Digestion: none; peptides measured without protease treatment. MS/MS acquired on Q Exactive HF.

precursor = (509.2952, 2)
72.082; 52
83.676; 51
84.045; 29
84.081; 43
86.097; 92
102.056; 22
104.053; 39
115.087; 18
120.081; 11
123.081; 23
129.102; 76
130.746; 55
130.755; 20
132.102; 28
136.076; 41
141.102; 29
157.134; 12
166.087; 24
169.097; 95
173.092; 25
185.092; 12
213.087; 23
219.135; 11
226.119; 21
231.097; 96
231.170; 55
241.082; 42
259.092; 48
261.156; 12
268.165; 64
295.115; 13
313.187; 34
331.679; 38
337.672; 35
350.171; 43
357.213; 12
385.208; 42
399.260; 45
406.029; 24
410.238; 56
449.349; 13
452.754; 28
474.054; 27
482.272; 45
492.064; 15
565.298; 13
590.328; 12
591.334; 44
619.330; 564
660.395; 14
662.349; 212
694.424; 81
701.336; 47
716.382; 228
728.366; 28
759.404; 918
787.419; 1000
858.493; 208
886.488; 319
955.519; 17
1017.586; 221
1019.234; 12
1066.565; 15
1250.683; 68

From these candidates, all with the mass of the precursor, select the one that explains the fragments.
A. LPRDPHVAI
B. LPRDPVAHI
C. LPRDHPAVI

Best fit: C

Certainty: very high, 99%
Assignments:
787.42  b7
619.33  b5
886.49  b8
716.38  b6
1017.59  precursor
858.49  a8
169.10  int(PA)
86.10  immonium L/I
268.17  int(PAV)
231.17  y2
72.08  immonium V
399.26  y4
482.27  b4
591.33  a5
385.21  b7-H2O^2
141.10  int(PA-CO)
132.10  y1
452.75  y8^2